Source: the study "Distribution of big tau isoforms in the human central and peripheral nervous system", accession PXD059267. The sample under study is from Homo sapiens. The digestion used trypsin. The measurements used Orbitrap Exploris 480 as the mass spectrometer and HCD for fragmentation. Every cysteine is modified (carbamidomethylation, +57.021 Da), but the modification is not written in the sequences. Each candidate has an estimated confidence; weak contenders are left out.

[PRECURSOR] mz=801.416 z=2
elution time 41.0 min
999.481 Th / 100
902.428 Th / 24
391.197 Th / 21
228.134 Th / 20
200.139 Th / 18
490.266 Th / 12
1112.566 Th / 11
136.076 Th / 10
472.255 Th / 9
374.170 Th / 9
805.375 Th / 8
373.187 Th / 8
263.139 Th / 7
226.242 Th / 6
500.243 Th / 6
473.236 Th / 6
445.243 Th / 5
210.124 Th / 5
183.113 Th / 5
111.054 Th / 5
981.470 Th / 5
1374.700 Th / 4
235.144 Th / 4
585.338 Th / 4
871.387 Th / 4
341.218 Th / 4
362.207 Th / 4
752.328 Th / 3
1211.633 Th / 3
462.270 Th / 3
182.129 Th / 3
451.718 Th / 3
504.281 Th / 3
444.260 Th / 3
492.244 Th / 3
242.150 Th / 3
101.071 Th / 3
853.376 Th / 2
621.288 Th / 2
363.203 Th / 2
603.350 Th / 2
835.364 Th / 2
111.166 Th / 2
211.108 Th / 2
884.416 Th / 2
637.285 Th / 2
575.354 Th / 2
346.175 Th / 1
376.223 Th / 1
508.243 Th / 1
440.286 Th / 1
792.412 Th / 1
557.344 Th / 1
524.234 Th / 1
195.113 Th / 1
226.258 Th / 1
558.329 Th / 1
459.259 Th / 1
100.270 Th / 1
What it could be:
1. QVYVLPPPAEEMTK - 99%
Theoretical neutral mass: 1600.8171 Da; Intensity explained: 85%; Bond coverage: 8 of 13; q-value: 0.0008; Order not fixed by the main ion series: Q1-V2, P8-A9, E11-K14
Annotated peaks: 101.071 a1, 136.076 imm Y, 195.113 PP internal, 200.139 a2, 210.124 b2-H2O, 211.108 b2-NH3, 228.134 b2, 235.144 VY-CO internal, 263.139 VY internal, 362.207 VYV internal, 363.203 a3, 373.187 b3-H2O, 374.170 b3-NH3, 376.223 YVL internal, 391.197 b3, 451.718 y8(2+), 462.270 a4, 472.255 b4-H2O, 473.236 b4-NH3, 490.266 b4, 492.244 PPPAE internal, 500.243 y9(2+), 508.243 y4, 524.234 PPAEE internal, 575.354 a5, 585.338 b5-H2O, 603.350 b5, 621.288 PPPAEE internal, 637.285 y5, 792.412 precursor-H2O(2+), 805.375 y7, 884.416 y8-H2O, 902.428 y8, 981.470 y9-H2O, 999.481 y9, 1112.566 y10, 1211.633 y11, 1374.700 y12